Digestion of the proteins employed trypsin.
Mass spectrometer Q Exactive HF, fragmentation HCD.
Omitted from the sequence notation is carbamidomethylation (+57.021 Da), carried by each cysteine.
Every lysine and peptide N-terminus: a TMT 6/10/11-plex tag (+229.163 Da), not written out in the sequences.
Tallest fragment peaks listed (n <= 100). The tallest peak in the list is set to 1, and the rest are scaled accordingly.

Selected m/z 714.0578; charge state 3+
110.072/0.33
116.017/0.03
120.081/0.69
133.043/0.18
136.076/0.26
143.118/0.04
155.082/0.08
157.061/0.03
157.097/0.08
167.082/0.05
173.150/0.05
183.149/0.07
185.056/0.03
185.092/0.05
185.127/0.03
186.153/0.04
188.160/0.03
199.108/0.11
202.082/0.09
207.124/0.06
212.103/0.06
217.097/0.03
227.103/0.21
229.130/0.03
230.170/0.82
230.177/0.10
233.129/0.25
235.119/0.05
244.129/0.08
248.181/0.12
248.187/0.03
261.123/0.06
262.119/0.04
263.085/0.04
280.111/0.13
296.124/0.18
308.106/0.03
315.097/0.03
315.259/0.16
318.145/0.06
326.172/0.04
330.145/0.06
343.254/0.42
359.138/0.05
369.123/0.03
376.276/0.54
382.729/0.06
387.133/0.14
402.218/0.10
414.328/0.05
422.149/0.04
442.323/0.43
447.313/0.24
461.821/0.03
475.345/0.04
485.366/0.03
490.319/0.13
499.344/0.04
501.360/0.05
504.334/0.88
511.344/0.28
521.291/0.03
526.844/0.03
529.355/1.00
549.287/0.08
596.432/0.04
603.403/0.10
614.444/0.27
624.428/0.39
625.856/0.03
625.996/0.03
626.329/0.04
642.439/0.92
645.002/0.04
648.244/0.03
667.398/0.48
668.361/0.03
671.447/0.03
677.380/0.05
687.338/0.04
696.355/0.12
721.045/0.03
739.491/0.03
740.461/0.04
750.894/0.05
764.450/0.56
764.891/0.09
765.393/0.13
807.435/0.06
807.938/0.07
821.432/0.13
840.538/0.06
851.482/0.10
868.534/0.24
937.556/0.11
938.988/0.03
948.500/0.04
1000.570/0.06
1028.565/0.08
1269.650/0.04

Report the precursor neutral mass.
The value is 2139.152 Da, the product of (m/z − 1.00728) and 3.

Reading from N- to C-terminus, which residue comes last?
K = lysine.

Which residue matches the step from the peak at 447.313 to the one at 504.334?
Taking the difference yields 57.021, in agreement with glycine (G), residue mass 57.021.

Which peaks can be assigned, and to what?
| m/z | ion |
|---|---|
| 376.276 | y1+ +K |
| 447.313 | y2+ +A |
| 504.334 | y3+ +G |
| 667.398 | y4+ +Y |
| 764.450 | y5+ +P |
| 382.729 | y5++ |
| 851.482 | y6+ +S |
| 343.254 | b1+ +I |
| 442.323 | b2+ +V |
| 529.355 | b3+ +S |
| 642.439 | b4+ +L |
| 739.491 | b5+ +P |
| 868.534 | b6+ +E |
| 1028.565 | b7+ +C |
| 948.500 | y7-NH3+ |
| 511.344 | b3-H2O+ |
| 624.428 | b4-H2O+ |
| 315.259 | a1+ |
| 414.328 | a2+ |
| 501.360 | a3+ |
| 614.444 | a4+ |
| 840.538 | a6+ |
| 1000.570 | a7+ |
| 157.097 | int SP-CO |
| 167.082 | int SP-H2O |
| 185.092 | int SP |
| 199.108 | int PE-CO |
| 202.082 | int NS |
| 227.103 | int PE |
| 233.129 | int PY-CO |
| 261.123 | int PY |
| 262.119 | int FN |
| 280.111 | int CF-CO |
| 308.106 | int CF |
| 318.145 | int PYG |
| 369.123 | int PEC-H2O |
| 387.133 | int PEC |
| 422.149 | int CFN |
| 648.244 | int PECFN |
| 120.081 | immonium F |
| 133.043 | immonium C(cam) |
| 136.076 | immonium Y |
| 230.170 | cleaved tag |

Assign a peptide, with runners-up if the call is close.
IVSLPECFNSPYGAK (confident, 99%)
Probably mixed in: GDFFPPERPQQLPHGLGGIGMGLGPGGQPIDANHLNK (6+, m/z 713.72): b2+ 402.218, y2+ 490.319, b3+ 549.287, y3+ 603.403, b4+ 696.355, y4+ 740.461